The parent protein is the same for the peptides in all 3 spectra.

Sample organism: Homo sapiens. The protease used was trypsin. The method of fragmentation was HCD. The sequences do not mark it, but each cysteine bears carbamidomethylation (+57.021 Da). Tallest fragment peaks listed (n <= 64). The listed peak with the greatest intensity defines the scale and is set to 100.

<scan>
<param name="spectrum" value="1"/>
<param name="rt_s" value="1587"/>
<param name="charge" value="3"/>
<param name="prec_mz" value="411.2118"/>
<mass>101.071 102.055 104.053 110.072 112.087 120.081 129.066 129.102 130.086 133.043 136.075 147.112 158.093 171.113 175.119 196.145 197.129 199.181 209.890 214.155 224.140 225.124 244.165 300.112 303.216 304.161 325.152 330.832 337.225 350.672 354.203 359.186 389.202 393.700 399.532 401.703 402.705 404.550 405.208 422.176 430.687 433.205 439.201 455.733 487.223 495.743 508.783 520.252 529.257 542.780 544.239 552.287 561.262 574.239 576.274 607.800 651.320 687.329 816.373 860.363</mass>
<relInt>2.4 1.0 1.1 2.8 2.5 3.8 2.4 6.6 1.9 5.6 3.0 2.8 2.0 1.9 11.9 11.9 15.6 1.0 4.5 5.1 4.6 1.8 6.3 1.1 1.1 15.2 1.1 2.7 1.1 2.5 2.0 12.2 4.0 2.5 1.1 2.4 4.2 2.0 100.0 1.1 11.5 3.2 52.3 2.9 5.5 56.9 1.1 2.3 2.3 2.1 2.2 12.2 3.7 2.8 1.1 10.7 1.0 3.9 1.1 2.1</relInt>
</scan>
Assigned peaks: a1 at 101.071, imm E at 102.055, imm R-NH3 at 112.087, imm C(cam) at 133.043, y1-NH3 at 158.093, y1 at 175.119, a2 at 214.155, b2-H2O at 224.140, b2-NH3 at 225.124, y2 at 304.161, y7^3+ at 330.832, b3-H2O at 337.225, y5-NH3^2+ at 350.672, y5^2+ at 359.186, precursor-H2O^3+ at 405.208, y6-NH3^2+ at 430.687, y3 at 433.205, y6^2+ at 439.201, b7-H2O^2+ at 455.733, y7^2+ at 495.743, b8-H2O^2+ at 520.252, b8^2+ at 529.257, y4-NH3 at 544.239, y8^2+ at 552.287, y4 at 561.262, int(CRQE) at 574.239, y6-NH3 at 860.363
Rank 1: QLLCRQEER [99%]

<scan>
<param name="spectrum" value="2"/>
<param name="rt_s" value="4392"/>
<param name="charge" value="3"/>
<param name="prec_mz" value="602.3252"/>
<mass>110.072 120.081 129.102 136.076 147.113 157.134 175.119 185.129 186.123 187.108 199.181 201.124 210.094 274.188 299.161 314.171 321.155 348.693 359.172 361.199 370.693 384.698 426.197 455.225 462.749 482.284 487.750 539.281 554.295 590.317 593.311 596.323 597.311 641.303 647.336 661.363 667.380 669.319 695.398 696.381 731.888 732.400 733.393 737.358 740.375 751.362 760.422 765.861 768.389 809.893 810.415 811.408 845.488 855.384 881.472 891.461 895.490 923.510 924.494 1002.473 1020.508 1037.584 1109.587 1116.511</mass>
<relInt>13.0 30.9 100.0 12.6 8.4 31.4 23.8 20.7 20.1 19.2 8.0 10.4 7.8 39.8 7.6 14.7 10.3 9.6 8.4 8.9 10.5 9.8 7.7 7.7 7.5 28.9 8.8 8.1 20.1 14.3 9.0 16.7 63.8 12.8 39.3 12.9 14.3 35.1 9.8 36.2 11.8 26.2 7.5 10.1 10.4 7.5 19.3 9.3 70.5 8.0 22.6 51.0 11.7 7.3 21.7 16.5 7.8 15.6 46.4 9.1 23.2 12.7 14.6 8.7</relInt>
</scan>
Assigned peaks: imm H at 110.072, y1 at 175.119, a2 at 187.108, y5^2+ at 299.161, y6^2+ at 348.693, b7^2+ at 384.698, int(PDNV) at 426.197, int(KPDN) at 455.225, y8^2+ at 462.749, y4 at 482.284, int(PDNVL) at 539.281, precursor-H2O^3+ at 596.323, y5 at 597.311, b6 at 669.319, y6 at 696.381, y13^2+ at 731.888, b7-NH3 at 751.362, b7 at 768.389, y7 at 811.408, b8 at 881.472, y8 at 924.494, y9 at 1037.584, b10 at 1109.587
Rank 1: DVKPDNVLLDVN(deam)GHIR [99%]

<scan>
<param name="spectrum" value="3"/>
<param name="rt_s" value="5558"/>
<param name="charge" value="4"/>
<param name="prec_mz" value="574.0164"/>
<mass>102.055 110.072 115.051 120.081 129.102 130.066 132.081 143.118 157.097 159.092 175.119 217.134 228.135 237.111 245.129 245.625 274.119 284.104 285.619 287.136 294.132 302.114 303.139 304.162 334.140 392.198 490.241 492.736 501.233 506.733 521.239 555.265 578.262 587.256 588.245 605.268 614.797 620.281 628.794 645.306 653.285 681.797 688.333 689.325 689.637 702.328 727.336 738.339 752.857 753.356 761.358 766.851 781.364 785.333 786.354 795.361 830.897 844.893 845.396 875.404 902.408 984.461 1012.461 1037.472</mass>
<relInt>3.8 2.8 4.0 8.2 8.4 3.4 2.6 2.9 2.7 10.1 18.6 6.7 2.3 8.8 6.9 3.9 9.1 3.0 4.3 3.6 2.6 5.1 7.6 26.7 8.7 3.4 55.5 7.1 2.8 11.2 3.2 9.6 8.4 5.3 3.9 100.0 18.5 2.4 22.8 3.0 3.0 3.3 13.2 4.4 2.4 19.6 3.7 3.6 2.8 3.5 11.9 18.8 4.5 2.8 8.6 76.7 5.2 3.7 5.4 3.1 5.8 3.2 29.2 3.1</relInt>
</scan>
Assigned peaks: imm E at 102.055, imm H at 110.072, b2 at 115.051, imm F at 120.081, int(GV-CO) at 129.102, int(GV) at 157.097, imm W at 159.092, y1 at 175.119, int(PF-CO) at 217.134, b3 at 228.135, y3-NH3^2+ at 237.111, int(PF) at 245.129, y3^2+ at 245.625, int(DW-CO) at 274.119, y2-NH3 at 287.136, y4-H2O^2+ at 294.132, int(DW) at 302.114, y4^2+ at 303.139, y2 at 304.162, int(FEG) at 334.140, int(PFF) at 392.198, y3 at 490.241, b9^2+ at 506.733, int(PFFE) at 521.239, b10^2+ at 555.265, int(PFFEG) at 578.262, y4-H2O at 587.256, y4-NH3 at 588.245, b11-NH3^2+ at 620.281, b11^2+ at 628.794, b12^2+ at 702.328, b7 at 761.358, b13^2+ at 766.851, b14-H2O^2+ at 786.354, b14^2+ at 795.361, b15^2+ at 844.893, b15^2+ M+1 at 845.396, b8 at 875.404, b16^2+ at 902.408, a9 at 984.461, b9 at 1012.461, y8 at 1037.472
Rank 1: GGLDDFRNHPFFEGVDWER [99%]

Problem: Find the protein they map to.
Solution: Serine/threonine-protein kinase MRCK gamma (CDC42BPG, Q6DT37).